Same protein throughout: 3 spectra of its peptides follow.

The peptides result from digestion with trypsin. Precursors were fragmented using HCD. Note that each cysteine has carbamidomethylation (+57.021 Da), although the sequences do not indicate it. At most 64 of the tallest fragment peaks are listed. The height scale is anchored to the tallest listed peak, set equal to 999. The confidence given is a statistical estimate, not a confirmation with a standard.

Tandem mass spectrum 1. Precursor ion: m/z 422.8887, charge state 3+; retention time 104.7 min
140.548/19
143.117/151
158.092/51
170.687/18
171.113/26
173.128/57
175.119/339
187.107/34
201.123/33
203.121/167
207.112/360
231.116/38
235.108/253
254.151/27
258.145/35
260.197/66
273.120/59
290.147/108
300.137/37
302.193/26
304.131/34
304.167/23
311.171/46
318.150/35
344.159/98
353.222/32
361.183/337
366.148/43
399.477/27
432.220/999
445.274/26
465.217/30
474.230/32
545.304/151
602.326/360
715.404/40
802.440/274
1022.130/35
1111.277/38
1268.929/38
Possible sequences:
#1 AYMVSLGIAADR (prob. 0.99)
Peaks accounted for:
140.548/19 (unassigned)
143.117/151 (int(LG-CO))
158.092/51 (y1-NH3)
170.687/18 (unassigned)
171.113/26 (int(LG))
173.128/57 (int(SL-CO))
175.119/339 (y1)
187.107/34 (int(VS))
201.123/33 (int(SL))
203.121/167 (int(MV-CO))
207.112/360 (a2)
231.116/38 (int(MV))
235.108/253 (b2)
254.151/27 (unassigned)
258.145/35 (int(SLG))
260.197/66 (unassigned)
273.120/59 (y2-NH3)
290.147/108 (y2)
300.137/37 (int(MVS-H2O))
302.193/26 (unassigned)
304.131/34 (unassigned)
304.167/23 (unassigned)
311.171/46 (unassigned)
318.150/35 (int(MVS))
344.159/98 (y3-NH3)
353.222/32 (unassigned)
361.183/337 (y3)
366.148/43 (b3)
399.477/27 (unassigned)
432.220/999 (y4)
445.274/26 (unassigned)
465.217/30 (b4)
474.230/32 (unassigned)
545.304/151 (y5)
602.326/360 (y6)
715.404/40 (y7)
802.440/274 (y8)
1022.130/35 (unassigned)
1111.277/38 (unassigned)
1268.929/38 (unassigned)

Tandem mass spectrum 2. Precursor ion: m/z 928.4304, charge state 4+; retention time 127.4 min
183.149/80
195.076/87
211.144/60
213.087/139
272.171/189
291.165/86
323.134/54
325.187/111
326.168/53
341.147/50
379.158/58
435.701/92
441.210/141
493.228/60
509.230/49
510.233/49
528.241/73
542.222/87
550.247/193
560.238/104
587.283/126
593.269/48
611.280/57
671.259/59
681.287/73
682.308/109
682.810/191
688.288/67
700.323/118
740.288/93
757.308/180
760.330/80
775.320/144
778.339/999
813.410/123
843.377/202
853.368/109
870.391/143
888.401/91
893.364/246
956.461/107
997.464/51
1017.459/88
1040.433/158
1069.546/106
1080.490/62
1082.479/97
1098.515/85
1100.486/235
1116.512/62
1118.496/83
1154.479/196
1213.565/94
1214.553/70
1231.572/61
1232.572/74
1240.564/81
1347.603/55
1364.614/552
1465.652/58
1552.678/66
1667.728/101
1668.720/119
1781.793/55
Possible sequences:
#1 QTQSDQSIETLPTGGQSTAIDSTPLNFDPMGSDSGK (prob. 0.99)
Peaks accounted for:
183.149/80 (int(LP-CO))
195.076/87 (unassigned)
211.144/60 (int(LP))
213.087/139 (b2-NH3)
272.171/189 (unassigned)
291.165/86 (y3)
323.134/54 (unassigned)
325.187/111 (int(PLN))
326.168/53 (unassigned)
341.147/50 (y7 2+)
379.158/58 (unassigned)
435.701/92 (unassigned)
441.210/141 (int(PTGGQ))
493.228/60 (y5)
509.230/49 (unassigned)
510.233/49 (unassigned)
528.241/73 (int(PTGGQS))
542.222/87 (b5-H2O)
550.247/193 (y6)
560.238/104 (b5)
587.283/126 (int(PLNFD))
593.269/48 (unassigned)
611.280/57 (unassigned)
671.259/59 (b6-NH3)
681.287/73 (y7)
682.308/109 (unassigned)
682.810/191 (y13 2+)
688.288/67 (b6)
700.323/118 (unassigned)
740.288/93 (unassigned)
757.308/180 (b7-H2O)
760.330/80 (y8-H2O)
775.320/144 (b7)
778.339/999 (y8)
813.410/123 (unassigned)
843.377/202 (unassigned)
853.368/109 (unassigned)
870.391/143 (b8-H2O)
888.401/91 (b8)
893.364/246 (y9)
956.461/107 (unassigned)
997.464/51 (unassigned)
1017.459/88 (b9)
1040.433/158 (y10)
1069.546/106 (unassigned)
1080.490/62 (unassigned)
1082.479/97 (unassigned)
1098.515/85 (unassigned)
1100.486/235 (b10-H2O)
1116.512/62 (unassigned)
1118.496/83 (b10)
1154.479/196 (y11)
1213.565/94 (b11-H2O)
1214.553/70 (b11-NH3)
1231.572/61 (b11)
1232.572/74 (b11 13C)
1240.564/81 (y25 2+)
1347.603/55 (y13-NH3)
1364.614/552 (y13)
1465.652/58 (y14)
1552.678/66 (y15)
1667.728/101 (y16)
1668.720/119 (y16 13C)
1781.793/55 (unassigned)

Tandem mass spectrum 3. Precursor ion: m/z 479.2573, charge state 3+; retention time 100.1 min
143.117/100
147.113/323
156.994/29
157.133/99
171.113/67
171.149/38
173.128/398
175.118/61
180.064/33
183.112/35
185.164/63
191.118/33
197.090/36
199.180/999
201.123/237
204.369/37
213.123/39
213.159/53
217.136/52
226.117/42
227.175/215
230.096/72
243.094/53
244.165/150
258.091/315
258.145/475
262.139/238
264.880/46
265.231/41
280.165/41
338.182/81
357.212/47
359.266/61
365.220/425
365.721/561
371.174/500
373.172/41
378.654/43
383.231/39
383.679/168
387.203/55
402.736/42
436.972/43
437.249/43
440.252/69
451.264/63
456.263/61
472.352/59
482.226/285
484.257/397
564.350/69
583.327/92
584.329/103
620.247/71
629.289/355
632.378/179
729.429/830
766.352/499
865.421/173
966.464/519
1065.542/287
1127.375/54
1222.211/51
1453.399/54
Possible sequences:
#1 ISGLVTVHFGYDK (prob. 0.99)
Peaks accounted for:
143.117/100 (unassigned)
147.113/323 (y1)
156.994/29 (unassigned)
157.133/99 (unassigned)
171.113/67 (unassigned)
171.149/38 (unassigned)
173.128/398 (a2)
175.118/61 (unassigned)
180.064/33 (unassigned)
183.112/35 (b2-H2O)
185.164/63 (unassigned)
191.118/33 (unassigned)
197.090/36 (unassigned)
199.180/999 (unassigned)
201.123/237 (b2)
204.369/37 (unassigned)
213.123/39 (unassigned)
213.159/53 (unassigned)
217.136/52 (unassigned)
226.117/42 (unassigned)
227.175/215 (unassigned)
230.096/72 (unassigned)
243.094/53 (unassigned)
244.165/150 (unassigned)
258.091/315 (unassigned)
258.145/475 (b3)
262.139/238 (y2)
264.880/46 (unassigned)
265.231/41 (unassigned)
280.165/41 (unassigned)
338.182/81 (int(TVH))
357.212/47 (int(SGLV))
359.266/61 (unassigned)
365.220/425 (unassigned)
365.721/561 (unassigned)
371.174/500 (unassigned)
373.172/41 (unassigned)
378.654/43 (unassigned)
383.231/39 (unassigned)
383.679/168 (y6 2+)
387.203/55 (unassigned)
402.736/42 (unassigned)
436.972/43 (unassigned)
437.249/43 (int(VTVH))
440.252/69 (unassigned)
451.264/63 (unassigned)
456.263/61 (unassigned)
472.352/59 (unassigned)
482.226/285 (y4)
484.257/397 (unassigned)
564.350/69 (unassigned)
583.327/92 (unassigned)
584.329/103 (unassigned)
620.247/71 (unassigned)
629.289/355 (y5)
632.378/179 (unassigned)
729.429/830 (unassigned)
766.352/499 (y6)
865.421/173 (y7)
966.464/519 (y8)
1065.542/287 (y9)
1127.375/54 (unassigned)
1222.211/51 (unassigned)
1453.399/54 (unassigned)

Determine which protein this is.
Peptidoglycan-associated lipoprotein (pal, A0A1Z3NBG7, Bdellovibrio bacteriovorus).

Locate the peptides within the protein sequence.
QTQSDQSIETLPTGGQSTAIDSTPLNFDPMGSDSGK (22-57), ISGLVTVHFGYDK (58-70), AYMVSLGIAADR (124-135).

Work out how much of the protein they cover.
Together they cover 61 out of 168 residues (36%).